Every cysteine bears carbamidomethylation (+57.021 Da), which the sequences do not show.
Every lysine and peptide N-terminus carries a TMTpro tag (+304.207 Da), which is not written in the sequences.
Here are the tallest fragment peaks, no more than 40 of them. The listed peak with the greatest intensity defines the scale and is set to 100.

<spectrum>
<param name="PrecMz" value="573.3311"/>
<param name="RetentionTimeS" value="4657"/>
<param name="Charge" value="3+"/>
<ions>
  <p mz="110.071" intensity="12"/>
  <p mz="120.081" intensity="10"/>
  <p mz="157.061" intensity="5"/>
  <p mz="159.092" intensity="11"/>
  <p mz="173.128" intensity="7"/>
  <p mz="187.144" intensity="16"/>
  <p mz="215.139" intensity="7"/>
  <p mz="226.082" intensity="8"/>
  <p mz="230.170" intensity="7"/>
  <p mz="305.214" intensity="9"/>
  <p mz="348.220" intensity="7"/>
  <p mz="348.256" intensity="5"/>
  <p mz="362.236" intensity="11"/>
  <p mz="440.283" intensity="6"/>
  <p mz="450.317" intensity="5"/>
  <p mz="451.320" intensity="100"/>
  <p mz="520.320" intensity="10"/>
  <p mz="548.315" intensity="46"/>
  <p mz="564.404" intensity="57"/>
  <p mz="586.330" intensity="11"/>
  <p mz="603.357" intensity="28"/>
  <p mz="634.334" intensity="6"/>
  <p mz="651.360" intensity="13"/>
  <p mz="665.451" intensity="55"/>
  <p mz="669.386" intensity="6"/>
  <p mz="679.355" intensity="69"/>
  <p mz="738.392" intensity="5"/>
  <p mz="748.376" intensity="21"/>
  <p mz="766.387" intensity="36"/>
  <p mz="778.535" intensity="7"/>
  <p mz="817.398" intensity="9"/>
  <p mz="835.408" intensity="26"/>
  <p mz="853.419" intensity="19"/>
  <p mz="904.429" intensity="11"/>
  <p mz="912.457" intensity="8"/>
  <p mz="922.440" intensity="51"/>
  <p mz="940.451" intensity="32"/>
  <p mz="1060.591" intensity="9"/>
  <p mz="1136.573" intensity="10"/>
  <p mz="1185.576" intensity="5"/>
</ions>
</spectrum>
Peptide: GWMSSSLTLK 99%
Precursor mass error: -0.9 ppm
Bond coverage: 9 of 9
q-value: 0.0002
Source protein: Basal cell adhesion molecule (Bcam, Q9ESS6)
Location: 497-506
Protein's organism: Rattus norvegicus
Residues the ladder does not order: none
Peaks accounted for:
y1	451.320
b3	679.355
y2	564.404
y3	665.451
b6-18	922.440
b2	548.315
b4	766.387
b6	940.451
b5-18	835.408
b4-18	748.376
b5	853.419
internal LT-28	187.144
a3	651.360
b1	362.236
imm W	159.092
y7^2	520.320
b8-18	1136.573
intact tag	305.214
a6	912.457
y4	778.535
internal LT	215.139
a4	738.392

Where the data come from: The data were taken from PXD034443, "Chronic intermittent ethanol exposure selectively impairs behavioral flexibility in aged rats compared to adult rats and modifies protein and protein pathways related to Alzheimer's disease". Species of origin: Rattus norvegicus. Experimental condition: material: hippocampus; time: aged (70 weeks old at start); tmt mix: ethanol gavage and water gavage rats; fraction: 21. Protease: trypsin. Analysis was carried out on Q Exactive HF.